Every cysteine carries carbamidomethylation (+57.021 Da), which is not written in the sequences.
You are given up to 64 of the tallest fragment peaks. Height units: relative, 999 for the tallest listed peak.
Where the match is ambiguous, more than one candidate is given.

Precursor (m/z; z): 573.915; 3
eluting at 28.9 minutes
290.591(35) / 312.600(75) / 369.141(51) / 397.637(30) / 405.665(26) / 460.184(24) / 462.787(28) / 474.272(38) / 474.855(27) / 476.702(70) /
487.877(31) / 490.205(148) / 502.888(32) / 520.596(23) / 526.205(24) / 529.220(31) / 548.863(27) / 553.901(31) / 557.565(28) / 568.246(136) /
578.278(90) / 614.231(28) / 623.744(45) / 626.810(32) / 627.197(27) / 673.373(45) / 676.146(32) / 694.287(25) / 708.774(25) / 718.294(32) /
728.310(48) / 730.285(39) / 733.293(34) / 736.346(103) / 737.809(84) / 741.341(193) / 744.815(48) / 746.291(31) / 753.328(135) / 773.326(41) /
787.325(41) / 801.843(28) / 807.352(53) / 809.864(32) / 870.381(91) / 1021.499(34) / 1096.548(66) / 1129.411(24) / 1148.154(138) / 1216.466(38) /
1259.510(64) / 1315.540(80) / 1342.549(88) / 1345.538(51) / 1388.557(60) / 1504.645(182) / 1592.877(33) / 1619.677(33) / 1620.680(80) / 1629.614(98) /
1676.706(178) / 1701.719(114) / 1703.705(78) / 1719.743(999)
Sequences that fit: unknown
Observed mass: 1718.723 Da

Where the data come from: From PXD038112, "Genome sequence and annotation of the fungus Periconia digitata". The sample material stems from Periconia digitata. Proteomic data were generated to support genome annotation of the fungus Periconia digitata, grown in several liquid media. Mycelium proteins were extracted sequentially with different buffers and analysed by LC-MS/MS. Sample details: strain: Y3 (CNCM I-4278); material: mycelium. Digestion of the proteins employed trypsin. Measurements were performed with timsTOF Pro as the instrument.